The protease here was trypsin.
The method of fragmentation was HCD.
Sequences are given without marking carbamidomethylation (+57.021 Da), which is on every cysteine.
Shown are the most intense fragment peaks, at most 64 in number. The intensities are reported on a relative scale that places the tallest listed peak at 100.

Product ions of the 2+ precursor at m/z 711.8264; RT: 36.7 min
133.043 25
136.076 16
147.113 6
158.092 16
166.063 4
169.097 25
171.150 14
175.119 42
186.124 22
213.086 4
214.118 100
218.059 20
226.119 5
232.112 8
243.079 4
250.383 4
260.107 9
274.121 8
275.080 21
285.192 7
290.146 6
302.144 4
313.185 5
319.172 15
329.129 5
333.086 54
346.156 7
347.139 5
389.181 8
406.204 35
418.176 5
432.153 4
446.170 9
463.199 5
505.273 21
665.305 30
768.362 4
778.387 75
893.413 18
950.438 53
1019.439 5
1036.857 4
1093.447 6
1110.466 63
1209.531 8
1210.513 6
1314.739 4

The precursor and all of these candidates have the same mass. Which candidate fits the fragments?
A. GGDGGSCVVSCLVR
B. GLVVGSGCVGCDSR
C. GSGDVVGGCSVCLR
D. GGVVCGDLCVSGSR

Candidate D. Matched b and y fragment ions: 1 for A, 1 for B, 1 for C and 12 for D.

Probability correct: 0.99
Explained peaks:
175.12,y1
319.17,y3
406.20,y4
505.27,y5
665.31,y6
778.39,y7
893.41,y8
950.44,y9
1110.47,y10
1209.53,y11
214.12,b3
313.19,b4
158.09,y1-NH3
302.14,y3-NH3
389.18,y4-NH3
1093.45,y10-NH3
186.12,a3
285.19,a4
218.06,internal CG
232.11,internal VC-CO
260.11,internal VC
274.12,internal LC
329.13,internal CVS-H2O
333.09,internal CGD
347.14,internal CVS
432.15,internal VCGD
446.17,internal CGDL
133.04,imm C(cam)